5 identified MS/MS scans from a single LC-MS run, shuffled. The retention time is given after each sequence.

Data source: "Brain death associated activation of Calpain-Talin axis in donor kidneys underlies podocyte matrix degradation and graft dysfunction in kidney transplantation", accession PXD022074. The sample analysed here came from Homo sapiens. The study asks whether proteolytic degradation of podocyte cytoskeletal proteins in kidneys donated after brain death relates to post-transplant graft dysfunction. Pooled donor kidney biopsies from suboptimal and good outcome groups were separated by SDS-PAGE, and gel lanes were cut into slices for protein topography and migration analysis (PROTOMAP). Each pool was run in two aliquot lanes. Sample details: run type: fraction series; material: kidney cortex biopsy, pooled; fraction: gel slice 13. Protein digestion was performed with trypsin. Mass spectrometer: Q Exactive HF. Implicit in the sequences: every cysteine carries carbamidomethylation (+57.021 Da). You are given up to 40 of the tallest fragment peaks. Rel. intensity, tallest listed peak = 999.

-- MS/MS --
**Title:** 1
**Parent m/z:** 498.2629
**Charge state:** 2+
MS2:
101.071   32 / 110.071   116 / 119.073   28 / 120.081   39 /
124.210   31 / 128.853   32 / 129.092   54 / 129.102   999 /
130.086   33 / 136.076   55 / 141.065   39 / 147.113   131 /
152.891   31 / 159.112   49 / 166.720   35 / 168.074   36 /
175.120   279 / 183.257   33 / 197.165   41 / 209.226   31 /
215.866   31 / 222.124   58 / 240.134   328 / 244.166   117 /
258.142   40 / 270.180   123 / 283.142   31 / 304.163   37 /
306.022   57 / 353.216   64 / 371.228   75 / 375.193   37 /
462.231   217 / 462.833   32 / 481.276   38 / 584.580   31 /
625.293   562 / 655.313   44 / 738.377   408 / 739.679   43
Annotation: 136.076 is Imm-Y; 175.120 is y1; 240.134 is b2-H2O; 258.142 is b2; 304.163 is y2; 353.216 is b3-H2O; 371.228 is b3; 375.193 is y3; 462.231 is y4; 625.293 is y5; 738.377 is y6
Matches:
#1 EKIYSAER 0.99
Retention time: 22.9 min

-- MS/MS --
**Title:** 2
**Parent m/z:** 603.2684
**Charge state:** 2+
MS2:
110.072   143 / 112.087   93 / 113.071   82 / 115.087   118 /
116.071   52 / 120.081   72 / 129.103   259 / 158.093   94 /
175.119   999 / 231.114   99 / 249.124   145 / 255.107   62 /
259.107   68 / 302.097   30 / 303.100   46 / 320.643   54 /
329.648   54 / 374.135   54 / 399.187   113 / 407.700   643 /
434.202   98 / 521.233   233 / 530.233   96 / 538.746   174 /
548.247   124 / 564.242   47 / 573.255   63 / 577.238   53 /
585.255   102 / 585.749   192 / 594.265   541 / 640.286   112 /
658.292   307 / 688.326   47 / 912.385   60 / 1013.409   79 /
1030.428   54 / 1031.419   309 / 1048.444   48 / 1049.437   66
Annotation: 110.072 is Imm-H; 112.087 is Imm-R-NH3; 120.081 is Imm-F; 158.093 is y1-NH3; 175.119 is y1; 249.124 is a2; 259.107 is b2-H2O; 320.643 is y6-H2O 2+; 329.648 is y6 2+; 374.135 is b3-H2O; 399.187 is y7-NH3 2+; 407.700 is y7 2+; 434.202 is y4; 521.233 is y5; 530.233 is b4-H2O; 538.746 is y9 2+; 548.247 is b4; 594.265 is parent-H2O 2+; 640.286 is y6-H2O; 658.292 is y6; 912.385 is y8-NH3; 1013.409 is b9-H2O; 1031.419 is b9
Matches:
#1 EFDRHSGSDR 0.99
Retention time: 19.1 min

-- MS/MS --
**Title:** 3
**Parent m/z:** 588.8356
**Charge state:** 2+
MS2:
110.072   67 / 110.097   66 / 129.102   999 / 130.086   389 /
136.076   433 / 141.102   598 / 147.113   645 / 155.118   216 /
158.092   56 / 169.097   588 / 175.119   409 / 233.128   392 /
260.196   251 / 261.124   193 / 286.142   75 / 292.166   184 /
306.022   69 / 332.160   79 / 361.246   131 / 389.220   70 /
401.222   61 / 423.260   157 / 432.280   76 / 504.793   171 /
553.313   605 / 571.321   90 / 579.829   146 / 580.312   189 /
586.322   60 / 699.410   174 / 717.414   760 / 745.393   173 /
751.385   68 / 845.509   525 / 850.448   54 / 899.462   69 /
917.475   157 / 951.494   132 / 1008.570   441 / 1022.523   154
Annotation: 129.102 is y1-H2O; 130.086 is y1-NH3; 136.076 is Imm-Y; 141.102 is a2; 147.113 is y1; 169.097 is b2; 233.128 is internal PY-CO; 260.196 is y2; 261.124 is internal PY; 286.142 is internal GEV; 292.166 is internal YK; 332.160 is b3; 361.246 is y3; 389.220 is internal PYK; 423.260 is y8 2+; 432.280 is y4; 504.793 is y9 2+; 553.313 is y10 2+; 579.829 is parent-H2O 2+; 580.312 is parent-NH3 2+; 699.410 is y7-H2O; 717.414 is y7; 745.393 is b7; 845.509 is y8; 899.462 is b9-H2O; 917.475 is b9; 1008.570 is y9
Matches:
#1 APYKGEVATLK 0.99
Retention time: 27.9 min

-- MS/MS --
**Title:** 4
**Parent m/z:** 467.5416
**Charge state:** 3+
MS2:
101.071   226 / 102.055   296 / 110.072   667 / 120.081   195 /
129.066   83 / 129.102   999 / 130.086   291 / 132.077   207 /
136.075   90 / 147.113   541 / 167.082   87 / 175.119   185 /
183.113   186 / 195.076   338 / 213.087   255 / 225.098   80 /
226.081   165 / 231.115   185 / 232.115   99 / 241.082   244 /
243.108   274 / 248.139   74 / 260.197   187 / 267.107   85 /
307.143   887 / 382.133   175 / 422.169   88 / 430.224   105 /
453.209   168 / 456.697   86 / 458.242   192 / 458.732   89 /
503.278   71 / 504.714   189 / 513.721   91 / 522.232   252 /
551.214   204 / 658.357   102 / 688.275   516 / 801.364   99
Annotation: 101.071 is Imm-Q; 102.055 is a1; 110.072 is Imm-H; 129.102 is y1-H2O; 130.086 is y1-NH3; 147.113 is y1; 241.082 is b2-H2O; 243.108 is internal NQ; 267.107 is y4-H2O 2+; 307.143 is y2; 382.133 is internal HED; 422.169 is y3; 456.697 is y7-NH3 2+; 513.721 is y8-NH3 2+; 522.232 is y8 2+; 551.214 is y4; 688.275 is y5; 801.364 is y6
Matches:
#1 EEVNQIHEDCK 0.99
Retention time: 23.3 min

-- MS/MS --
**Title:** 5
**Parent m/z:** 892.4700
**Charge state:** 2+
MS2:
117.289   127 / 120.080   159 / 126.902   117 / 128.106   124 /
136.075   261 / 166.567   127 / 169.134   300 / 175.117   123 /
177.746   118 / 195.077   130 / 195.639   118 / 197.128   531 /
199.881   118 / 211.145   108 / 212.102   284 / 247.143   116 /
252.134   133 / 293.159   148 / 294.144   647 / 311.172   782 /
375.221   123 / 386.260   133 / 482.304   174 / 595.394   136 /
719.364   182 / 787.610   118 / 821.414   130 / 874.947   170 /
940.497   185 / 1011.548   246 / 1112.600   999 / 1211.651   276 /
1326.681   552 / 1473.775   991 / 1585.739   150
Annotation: 120.080 is Imm-F; 169.134 is internal PV-CO; 175.117 is y1; 195.077 is b2-NH3; 197.128 is internal PV; 211.145 is internal LP; 212.102 is b2; 247.143 is internal VF; 293.159 is b3-H2O; 294.144 is b3-NH3; 311.172 is b3; 482.304 is y4; 595.394 is y5; 940.497 is y8; 1011.548 is y9; 1112.600 is y10; 1211.651 is y11; 1326.681 is y12; 1473.775 is y13
Matches:
#1 NPVFDVTASEELPLPR 0.90
Retention time: 62.7 min